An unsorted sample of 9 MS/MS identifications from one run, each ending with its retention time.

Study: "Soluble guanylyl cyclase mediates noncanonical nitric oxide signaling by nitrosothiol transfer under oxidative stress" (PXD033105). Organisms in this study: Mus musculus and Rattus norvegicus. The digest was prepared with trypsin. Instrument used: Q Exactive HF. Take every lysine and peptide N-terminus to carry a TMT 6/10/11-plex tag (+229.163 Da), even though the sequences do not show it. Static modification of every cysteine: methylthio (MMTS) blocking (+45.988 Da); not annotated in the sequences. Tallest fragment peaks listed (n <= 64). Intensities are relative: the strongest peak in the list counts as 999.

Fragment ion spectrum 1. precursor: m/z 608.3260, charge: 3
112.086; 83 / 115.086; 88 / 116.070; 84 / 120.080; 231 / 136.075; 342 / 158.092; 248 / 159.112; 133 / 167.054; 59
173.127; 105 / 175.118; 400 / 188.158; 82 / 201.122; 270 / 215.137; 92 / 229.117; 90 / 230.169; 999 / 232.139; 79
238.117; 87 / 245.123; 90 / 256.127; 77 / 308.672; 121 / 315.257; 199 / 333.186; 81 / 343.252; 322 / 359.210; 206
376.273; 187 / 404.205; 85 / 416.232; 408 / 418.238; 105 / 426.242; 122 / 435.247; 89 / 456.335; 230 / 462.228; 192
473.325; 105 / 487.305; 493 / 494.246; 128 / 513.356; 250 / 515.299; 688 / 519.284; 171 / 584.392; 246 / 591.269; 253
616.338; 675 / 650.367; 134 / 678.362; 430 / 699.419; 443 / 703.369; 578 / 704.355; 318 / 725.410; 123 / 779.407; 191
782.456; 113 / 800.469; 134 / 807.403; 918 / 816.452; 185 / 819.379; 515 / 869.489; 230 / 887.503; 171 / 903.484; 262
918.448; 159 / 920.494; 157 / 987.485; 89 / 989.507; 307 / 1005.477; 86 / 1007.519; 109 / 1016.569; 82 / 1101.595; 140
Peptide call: EGVYEISLSPTGVSR
Match confidence: almost certain, 99%
Assignments: y1 175.118, y4 418.238, y5 519.284, y6 616.338, y6(2+) 308.672, y7 703.369, y8 816.452, y9 903.484, y10 1016.569, b1 359.210, b2 416.232, b3 515.299, b4 678.362, b5 807.403, b6 920.494, b7 1007.519, y1-17 158.092, y2-17 245.123, b7-18 989.507, a3 487.305, a4 650.367, a5 779.407, int. IS-28 173.127, int. IS 201.122, int. PTG-18 238.117, int. PTG 256.127, imm. R-17 112.086, imm. Y 136.075, cleaved tag 230.169
Retention time: 155.9 min

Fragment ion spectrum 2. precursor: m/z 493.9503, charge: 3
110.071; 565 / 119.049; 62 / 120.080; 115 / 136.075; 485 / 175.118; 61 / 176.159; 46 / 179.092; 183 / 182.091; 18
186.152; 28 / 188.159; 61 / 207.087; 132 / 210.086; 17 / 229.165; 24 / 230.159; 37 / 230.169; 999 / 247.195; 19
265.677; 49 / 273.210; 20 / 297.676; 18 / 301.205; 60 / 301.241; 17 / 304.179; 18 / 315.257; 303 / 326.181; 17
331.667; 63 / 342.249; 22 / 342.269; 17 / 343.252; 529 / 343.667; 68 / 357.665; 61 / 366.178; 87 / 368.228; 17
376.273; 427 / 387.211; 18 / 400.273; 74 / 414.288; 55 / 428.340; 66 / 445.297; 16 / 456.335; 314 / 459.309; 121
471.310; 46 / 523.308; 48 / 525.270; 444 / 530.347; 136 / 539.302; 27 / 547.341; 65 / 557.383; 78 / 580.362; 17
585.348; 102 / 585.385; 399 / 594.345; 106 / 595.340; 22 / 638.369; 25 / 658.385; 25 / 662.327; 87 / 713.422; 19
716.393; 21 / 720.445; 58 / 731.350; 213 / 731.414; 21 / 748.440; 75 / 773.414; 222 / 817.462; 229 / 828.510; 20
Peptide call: IAGNMGLAM(ox)K
Match confidence: almost certain, 99%
Assignments: y1 376.273, y2 523.308, y3 594.345, y3(2+) 297.676, b1 343.252, b2 414.288, b3 471.310, b4 585.348, b5 716.393, b6 773.414, y2-64 459.309, y3-64 530.347, y3-64(2+) 265.677, y8-17(2+) 525.270, a1 315.257, cleaved tag 230.169
Retention time: 126.8 min

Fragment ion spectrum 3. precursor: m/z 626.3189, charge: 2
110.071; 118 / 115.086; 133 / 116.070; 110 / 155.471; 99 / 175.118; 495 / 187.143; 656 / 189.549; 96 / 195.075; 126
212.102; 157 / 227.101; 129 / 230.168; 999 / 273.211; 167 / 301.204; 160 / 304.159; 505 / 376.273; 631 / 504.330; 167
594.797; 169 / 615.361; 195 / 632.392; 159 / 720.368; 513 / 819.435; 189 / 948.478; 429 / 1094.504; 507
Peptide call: ASSTSGVEER
Match confidence: almost certain, 99%
Assignments: y1 175.118, y2 304.159, b1 301.204, b6 720.368, b7 819.435, b8 948.478, a1 273.211, cleaved tag 230.168
Retention time: 39.9 min

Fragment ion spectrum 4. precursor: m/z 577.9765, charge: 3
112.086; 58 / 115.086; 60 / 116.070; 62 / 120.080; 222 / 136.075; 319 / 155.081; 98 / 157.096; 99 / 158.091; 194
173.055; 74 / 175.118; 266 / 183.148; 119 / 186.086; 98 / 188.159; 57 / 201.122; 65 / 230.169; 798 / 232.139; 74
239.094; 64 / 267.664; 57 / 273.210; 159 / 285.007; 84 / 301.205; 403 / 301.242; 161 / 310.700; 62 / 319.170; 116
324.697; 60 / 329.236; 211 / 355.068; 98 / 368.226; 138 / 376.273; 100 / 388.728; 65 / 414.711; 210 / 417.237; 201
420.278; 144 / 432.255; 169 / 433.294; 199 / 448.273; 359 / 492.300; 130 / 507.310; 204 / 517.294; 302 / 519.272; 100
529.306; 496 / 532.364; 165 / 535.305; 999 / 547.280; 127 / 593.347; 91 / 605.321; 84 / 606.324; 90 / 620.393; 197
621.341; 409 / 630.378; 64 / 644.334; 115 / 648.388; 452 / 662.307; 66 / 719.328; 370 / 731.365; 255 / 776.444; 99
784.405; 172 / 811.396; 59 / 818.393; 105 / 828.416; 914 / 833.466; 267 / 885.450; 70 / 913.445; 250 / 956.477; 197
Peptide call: AFSIQGAPSDSGPLR
Match confidence: almost certain, 99%
Assignments: y1 175.118, y5 529.306, y6 644.334, y7 731.365, y8 828.416, y8(2+) 414.711, y10 956.477, b1 301.205, b2 448.273, b3 535.305, b4 648.388, b5 776.444, b6 833.466, y1-17 158.091, y3-17 368.226, y8-17 811.396, b3-18 517.294, b4-18 630.378, a1 273.210, a2 420.278, a3 507.310, a4 620.393, int. GP 155.081, int. QG 186.086, int. SI 201.122, imm. R-17 112.086, imm. F 120.080, cleaved tag 230.169
Retention time: 142.5 min

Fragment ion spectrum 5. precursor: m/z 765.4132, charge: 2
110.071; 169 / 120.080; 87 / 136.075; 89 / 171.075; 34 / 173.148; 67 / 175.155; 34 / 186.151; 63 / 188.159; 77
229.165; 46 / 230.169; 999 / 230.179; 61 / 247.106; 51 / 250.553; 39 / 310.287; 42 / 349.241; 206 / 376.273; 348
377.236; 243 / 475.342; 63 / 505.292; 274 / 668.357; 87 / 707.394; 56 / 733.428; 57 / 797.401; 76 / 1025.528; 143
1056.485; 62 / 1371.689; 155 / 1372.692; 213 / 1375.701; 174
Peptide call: FQYEEEVK
Match confidence: almost certain, 99%
Assignments: y1 376.273, y2 475.342, y4 733.428, y6 1025.528, b1 377.236, b2 505.292, b3 668.357, b4 797.401, a1 349.241, imm. F 120.080, imm. Y 136.075, cleaved tag 230.169
Retention time: 126.5 min

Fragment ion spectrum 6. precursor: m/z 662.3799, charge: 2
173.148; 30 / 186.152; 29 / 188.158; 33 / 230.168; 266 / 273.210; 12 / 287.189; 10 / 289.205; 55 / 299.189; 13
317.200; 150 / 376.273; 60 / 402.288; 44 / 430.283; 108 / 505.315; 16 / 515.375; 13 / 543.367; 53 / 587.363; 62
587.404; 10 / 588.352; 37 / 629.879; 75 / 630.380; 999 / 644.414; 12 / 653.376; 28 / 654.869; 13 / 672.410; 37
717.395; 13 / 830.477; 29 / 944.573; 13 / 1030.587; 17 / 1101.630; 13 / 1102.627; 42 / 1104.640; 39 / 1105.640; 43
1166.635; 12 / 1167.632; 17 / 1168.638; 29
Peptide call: SLLEM(ox)EK
Match confidence: almost certain, 99%
Assignments: y1 376.273, y2 505.315, b1 317.200, b2 430.283, b3 543.367, b4 672.410, y3-64 588.352, y4-64 717.395, y5-64 830.477, a1 289.205, a2 402.288, a3 515.375, a4 644.414, prec-64(2+) 630.380, prec-18(2+) 653.376, cleaved tag 230.168
Retention time: 111.2 min

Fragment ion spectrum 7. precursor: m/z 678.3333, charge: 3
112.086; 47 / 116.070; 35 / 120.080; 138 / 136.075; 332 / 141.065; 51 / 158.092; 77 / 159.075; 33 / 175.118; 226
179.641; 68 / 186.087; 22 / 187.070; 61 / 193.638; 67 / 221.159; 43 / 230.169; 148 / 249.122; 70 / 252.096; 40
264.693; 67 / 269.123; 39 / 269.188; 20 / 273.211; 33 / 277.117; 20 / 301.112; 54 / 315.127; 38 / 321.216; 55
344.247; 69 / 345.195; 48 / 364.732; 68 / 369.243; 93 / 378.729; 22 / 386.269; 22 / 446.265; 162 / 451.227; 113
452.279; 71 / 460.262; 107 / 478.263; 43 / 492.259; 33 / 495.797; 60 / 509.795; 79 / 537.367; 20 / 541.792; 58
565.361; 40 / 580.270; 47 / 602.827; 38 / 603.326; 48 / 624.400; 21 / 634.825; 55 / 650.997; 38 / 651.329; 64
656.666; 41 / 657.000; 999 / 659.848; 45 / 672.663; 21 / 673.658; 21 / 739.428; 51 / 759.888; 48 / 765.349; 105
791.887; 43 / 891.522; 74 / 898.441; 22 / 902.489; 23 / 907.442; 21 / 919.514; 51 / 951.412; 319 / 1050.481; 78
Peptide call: RM(ox)ISSYVGENAEFER
Match confidence: almost certain, 99%
Assignments: y1 175.118, y3 451.227, y4 580.270, y6 765.349, y8 951.412, y9 1050.481, b1 386.269, b1(2+) 193.638, b6(2+) 492.259, b7(2+) 541.792, b9(2+) 634.825, b12(2+) 791.887, y1-17 158.092, b6-64 919.514, prec-64(3+) 657.000, prec-17(3+) 672.663, int. GEN 301.112, int. ENA 315.127, imm. R-17 112.086, imm. F 120.080, imm. Y 136.075, cleaved tag 230.169
Retention time: 105.9 min

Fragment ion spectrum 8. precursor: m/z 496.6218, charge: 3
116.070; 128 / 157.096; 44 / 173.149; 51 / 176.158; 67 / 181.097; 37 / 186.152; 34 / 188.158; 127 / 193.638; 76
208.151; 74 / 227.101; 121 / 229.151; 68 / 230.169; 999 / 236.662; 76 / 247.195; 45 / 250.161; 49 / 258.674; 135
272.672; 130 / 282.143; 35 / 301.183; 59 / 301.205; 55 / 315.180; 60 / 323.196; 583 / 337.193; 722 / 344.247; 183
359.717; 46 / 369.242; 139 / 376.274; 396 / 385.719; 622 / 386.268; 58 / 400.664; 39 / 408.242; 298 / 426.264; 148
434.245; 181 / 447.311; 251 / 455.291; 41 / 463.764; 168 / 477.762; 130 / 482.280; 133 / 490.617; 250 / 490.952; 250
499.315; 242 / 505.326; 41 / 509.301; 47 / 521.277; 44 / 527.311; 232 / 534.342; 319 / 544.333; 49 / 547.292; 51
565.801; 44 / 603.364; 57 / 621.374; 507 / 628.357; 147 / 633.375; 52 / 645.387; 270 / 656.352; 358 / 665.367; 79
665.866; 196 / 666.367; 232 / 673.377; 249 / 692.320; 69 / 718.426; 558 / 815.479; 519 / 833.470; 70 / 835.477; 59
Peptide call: RGTEPPSSAK
Match confidence: almost certain, 99%
Assignments: y1 376.274, y2 447.311, y3 534.342, y4 621.374, y5 718.426, y5(2+) 359.717, y6 815.479, y6(2+) 408.242, b1 386.268, b1(2+) 193.638, b3 544.333, b3(2+) 272.672, b4 673.377, b4(2+) 337.193, b5(2+) 385.719, b6(2+) 434.245, b7(2+) 477.762, b8(2+) 521.277, y4-18 603.364, b2-17 426.264, b3-17 527.311, b4-17 656.352, a4 645.387, prec-18(3+) 490.617, int. EP 227.101, int. PPS 282.143, cleaved tag 230.169, prec-18(3+) M+1 490.952
Retention time: 43.9 min

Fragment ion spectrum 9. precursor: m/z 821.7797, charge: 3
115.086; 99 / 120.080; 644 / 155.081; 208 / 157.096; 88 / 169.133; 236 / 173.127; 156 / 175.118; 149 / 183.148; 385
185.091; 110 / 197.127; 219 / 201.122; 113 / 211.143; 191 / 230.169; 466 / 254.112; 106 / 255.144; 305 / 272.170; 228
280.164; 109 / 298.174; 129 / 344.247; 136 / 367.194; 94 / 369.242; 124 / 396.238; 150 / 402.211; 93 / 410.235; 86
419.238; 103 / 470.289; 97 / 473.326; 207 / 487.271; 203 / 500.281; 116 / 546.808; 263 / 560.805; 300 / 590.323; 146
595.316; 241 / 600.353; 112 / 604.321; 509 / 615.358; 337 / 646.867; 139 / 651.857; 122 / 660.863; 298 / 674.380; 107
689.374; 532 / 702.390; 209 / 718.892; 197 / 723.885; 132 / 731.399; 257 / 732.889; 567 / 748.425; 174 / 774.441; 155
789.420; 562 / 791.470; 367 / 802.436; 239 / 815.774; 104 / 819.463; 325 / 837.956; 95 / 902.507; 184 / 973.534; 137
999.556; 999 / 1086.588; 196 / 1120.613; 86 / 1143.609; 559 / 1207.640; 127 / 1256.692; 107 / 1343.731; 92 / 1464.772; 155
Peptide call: RTFGGAPGFSLGSPLSSPVFPR
Match confidence: almost certain, 99%
Assignments: y1 175.118, y2 272.170, y3 419.238, y5 615.358, y6 702.390, y7 789.420, y8 902.507, y9 999.556, y9(2+) 500.281, y10 1086.588, y11 1143.609, y12 1256.692, y13 1343.731, b5 748.425, b6 819.463, b6(2+) 410.235, b8 973.534, b8(2+) 487.271, b9 1120.613, b9(2+) 560.805, b10 1207.640, b10(2+) 604.321, b11(2+) 660.863, b12(2+) 689.374, b13 1464.772, b13(2+) 732.889, b15(2+) 837.956, y2-17 255.144, y3-17 402.211, b2-17 470.289, b4-17 674.380, b5-17 731.399, b6-17 802.436, b10-18(2+) 595.316, b11-18(2+) 651.857, b13-18(2+) 723.885, a6 791.470, prec-18(3+) 815.774, int. PG 155.081, int. SP-28 157.096, int. PV-28 169.133, int. SL-28 173.127, int. PL-28 183.148, int. SP 185.091, int. PV 197.127, int. SL 201.122, int. PL 211.143, int. SPL-18 280.164, int. SPL 298.174, imm. F 120.080, cleaved tag 230.169
Retention time: 166.0 min